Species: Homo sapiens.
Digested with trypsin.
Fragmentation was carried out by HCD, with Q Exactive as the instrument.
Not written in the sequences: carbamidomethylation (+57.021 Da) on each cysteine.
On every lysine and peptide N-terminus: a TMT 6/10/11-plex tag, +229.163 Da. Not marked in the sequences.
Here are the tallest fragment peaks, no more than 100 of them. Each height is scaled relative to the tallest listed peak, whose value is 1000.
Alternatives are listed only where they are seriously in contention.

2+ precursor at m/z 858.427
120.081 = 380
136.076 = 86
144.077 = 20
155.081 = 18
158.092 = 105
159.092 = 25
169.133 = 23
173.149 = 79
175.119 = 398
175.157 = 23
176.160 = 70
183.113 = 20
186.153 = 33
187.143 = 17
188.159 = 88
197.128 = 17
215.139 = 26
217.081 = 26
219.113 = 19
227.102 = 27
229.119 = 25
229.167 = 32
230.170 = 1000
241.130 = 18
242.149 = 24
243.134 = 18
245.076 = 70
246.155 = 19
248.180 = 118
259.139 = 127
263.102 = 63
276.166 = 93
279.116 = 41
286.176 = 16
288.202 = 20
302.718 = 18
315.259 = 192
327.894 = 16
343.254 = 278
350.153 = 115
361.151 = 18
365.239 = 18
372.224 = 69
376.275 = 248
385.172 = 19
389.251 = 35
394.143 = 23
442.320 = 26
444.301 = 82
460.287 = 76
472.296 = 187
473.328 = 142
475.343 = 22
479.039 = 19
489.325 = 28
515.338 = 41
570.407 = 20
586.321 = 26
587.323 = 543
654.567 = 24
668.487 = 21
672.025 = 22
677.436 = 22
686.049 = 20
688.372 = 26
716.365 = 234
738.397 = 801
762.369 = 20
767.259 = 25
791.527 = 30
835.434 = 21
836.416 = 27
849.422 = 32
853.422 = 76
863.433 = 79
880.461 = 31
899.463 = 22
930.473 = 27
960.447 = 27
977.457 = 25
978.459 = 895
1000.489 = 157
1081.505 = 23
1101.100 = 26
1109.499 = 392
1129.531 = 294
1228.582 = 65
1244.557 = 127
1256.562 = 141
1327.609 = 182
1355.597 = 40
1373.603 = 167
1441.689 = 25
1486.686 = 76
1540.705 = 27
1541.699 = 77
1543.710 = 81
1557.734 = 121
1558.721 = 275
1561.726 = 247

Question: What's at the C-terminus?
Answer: Arginine, i.e. R.

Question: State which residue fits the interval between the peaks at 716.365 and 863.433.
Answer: The interval measures 147.068 and matches phenylalanine (F), residue mass 147.068.

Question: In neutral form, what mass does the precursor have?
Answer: M = (m/z − 1.00728) × 2 = 1714.839 Da.

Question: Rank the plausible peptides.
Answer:
1) LEDEFDMFALTR, probability 0.99

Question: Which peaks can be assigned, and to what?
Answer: 120.081 [imm(F)] | 158.092 [y_1-NH3] | 175.119 [y_1] | 187.143 [int LT-CO] | 197.128 [int LT-H2O] | 215.139 [int LT] | 217.081 [int ED-CO] | 219.113 [int FA] | 230.170 [tag ion] | 245.076 [int ED] | 259.139 [y_2-NH3] | 263.102 [int FD] | 276.166 [y_2] | 279.116 [int MF] | 286.176 [int ALT] | 315.259 [a_1] | 343.254 [b_1] | 350.153 [int MFA] | 372.224 [y_3-NH3] | 389.251 [y_3] | 394.143 [int FDM] | 444.301 [a_2] | 460.287 [y_4] | 472.296 [b_2] | 587.323 [b_3] | 688.372 [a_4] | 716.365 [b_4] | 738.397 [y_6] | 835.434 [a_5] | 849.422 [parent-H2O²⁺] | 853.422 [y_7] | 863.433 [b_5] | 960.447 [b_6-H2O] | 978.459 [b_6] | 1000.489 [y_8] | 1081.505 [a_7] | 1109.499 [b_7] | 1129.531 [y_9] | 1244.557 [y_10] | 1256.562 [b_8] | 1327.609 [b_9] | 1355.597 [y_11-H2O] | 1373.603 [y_11]

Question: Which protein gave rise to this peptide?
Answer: Target of Myb1 membrane trafficking protein (TOM1, O60784), residues 362 to 373.